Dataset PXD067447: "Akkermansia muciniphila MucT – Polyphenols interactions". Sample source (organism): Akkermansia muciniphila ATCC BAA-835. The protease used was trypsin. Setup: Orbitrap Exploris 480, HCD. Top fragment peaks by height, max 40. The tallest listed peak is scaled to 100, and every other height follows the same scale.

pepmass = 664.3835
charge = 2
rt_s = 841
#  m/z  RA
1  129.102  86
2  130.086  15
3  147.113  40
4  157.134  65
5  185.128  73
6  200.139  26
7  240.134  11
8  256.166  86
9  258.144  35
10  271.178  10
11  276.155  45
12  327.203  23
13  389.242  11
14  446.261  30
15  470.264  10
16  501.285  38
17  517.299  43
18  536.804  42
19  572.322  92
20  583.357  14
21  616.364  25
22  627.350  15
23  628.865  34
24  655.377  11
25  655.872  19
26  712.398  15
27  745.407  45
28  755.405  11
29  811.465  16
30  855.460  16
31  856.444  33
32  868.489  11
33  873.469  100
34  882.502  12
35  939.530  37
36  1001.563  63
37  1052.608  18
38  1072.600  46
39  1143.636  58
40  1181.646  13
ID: ALAAKQEVAGIEK
Reliability: 99%
Close rivals: -
Mods: none
Chemical formula: C58H102N16O19
Monoisotopic mass: 1326.7507 Da
Bonds covered: 12 of 12
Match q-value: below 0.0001
Protein match: Uncharacterized protein (Amuc_0574, B2UPD4)
Position in protein: 53-65
Species: Akkermansia muciniphila
Ion assignments:
| m/z | ion |
|---|---|
| 129.10 | y1-18 |
| 130.09 | y1-17 |
| 147.11 | y1 |
| 157.13 | a2 |
| 185.13 | b2 |
| 200.14 | int. AK |
| 256.17 | b3 |
| 258.14 | y2-18 |
| 271.18 | int. AAK |
| 276.16 | y2 |
| 327.20 | b4 |
| 389.24 | y3 |
| 446.26 | y4 |
| 470.26 | b10^2+ |
| 501.29 | y9^2+ |
| 517.30 | y5 |
| 536.80 | y10^2+ |
| 572.32 | y11^2+ |
| 583.36 | b6 |
| 616.36 | y6 |
| 628.87 | y12^2+ |
| 655.38 | prec-18^2+ |
| 655.87 | prec-17^2+ |
| 712.40 | b7 |
| 745.41 | y7 |
| 811.47 | b8 |
| 855.46 | y8-18 |
| 856.44 | y8-17 |
| 873.47 | y8 |
| 882.50 | b9 |
| 939.53 | b10 |
| 1001.56 | y9 |
| 1052.61 | b11 |
| 1072.60 | y10 |
| 1143.64 | y11 |
| 1181.65 | b12 |